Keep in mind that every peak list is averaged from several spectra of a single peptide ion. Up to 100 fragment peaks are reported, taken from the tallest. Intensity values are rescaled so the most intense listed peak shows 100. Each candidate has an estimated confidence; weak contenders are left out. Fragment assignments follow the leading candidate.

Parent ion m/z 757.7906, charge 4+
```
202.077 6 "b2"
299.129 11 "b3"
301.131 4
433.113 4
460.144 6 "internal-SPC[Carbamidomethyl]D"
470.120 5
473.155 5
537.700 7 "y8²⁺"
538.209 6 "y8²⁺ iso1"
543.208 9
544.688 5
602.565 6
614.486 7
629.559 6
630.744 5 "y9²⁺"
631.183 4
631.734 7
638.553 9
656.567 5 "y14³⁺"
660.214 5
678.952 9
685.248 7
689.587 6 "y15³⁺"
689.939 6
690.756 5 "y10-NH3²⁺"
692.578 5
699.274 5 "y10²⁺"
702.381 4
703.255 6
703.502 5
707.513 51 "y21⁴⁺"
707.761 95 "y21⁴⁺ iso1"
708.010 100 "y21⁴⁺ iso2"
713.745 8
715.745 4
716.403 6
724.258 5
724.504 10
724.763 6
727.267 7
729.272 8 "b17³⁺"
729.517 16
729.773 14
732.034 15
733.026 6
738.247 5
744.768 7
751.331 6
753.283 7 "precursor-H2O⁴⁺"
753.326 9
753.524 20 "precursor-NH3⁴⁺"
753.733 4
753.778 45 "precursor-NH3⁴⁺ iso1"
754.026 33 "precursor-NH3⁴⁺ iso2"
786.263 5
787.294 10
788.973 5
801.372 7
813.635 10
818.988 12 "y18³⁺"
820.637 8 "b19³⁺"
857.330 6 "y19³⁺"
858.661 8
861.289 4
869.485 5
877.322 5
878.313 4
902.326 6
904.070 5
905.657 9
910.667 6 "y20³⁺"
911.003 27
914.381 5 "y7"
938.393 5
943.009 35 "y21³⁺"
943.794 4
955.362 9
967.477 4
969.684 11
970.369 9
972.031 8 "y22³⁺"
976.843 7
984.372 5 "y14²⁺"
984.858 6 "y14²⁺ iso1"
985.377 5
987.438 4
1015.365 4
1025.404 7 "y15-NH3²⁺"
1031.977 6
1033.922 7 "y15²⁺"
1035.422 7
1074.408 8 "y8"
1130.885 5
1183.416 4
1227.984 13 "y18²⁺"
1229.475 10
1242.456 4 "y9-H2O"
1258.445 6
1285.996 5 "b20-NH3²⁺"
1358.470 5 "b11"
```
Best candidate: NSPC[Carbamidomethyl]DPC[Carbamidomethyl]MVHC[Carbamidomethyl]C[Carbamidomethyl]LHWC[Carbamidomethyl]ANC[Carbamidomethyl]QEHR 99%
Elemental formula: C119H178N42O38S7; Calculated mass: 3027.1332 Da; Intensity explained: 55%

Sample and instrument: Organism of origin: Zea mays. These are CID spectra.